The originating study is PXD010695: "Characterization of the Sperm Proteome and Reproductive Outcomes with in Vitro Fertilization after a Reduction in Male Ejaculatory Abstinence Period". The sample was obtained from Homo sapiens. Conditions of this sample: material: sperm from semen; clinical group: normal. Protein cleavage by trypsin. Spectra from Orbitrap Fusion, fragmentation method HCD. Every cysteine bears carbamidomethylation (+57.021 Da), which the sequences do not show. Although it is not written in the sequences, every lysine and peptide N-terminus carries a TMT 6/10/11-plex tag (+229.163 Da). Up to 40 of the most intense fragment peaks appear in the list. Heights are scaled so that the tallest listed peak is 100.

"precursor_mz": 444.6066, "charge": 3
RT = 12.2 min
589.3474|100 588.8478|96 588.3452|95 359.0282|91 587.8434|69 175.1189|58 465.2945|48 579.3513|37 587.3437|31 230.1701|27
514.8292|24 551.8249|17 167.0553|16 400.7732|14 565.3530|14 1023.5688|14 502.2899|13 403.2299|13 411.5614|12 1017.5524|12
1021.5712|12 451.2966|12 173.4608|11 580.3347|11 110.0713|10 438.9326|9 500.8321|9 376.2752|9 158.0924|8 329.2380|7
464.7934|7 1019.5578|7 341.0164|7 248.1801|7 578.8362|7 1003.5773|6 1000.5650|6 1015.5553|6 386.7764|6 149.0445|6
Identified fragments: 175.12 -> y1, 403.23 -> y3, 1003.58 -> y6, 502.29 -> y6++, 329.24 -> b1, 400.77 -> b3++, 465.29 -> b4++, 514.83 -> b5++, 579.35 -> b6++, 158.09 -> y1-NH3, 438.93 -> parent-NH3+++, 230.17 -> cleaved tag
Peptide matches:
#1 VNKEVER, probability 95%
Chemical formula: C52[13C]8H104N14[15N]2O17
Theoretical neutral mass: 1330.7974 Da
Share of listed intensity explained: 27%
Bond coverage: 5 of 6
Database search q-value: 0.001
Protein match: Glutamine amidotransferase-like class 1 domain-containing protein 3, mitochondrial (GATD3, P0DPI2)
Residues whose order the peaks leave open: N2-K3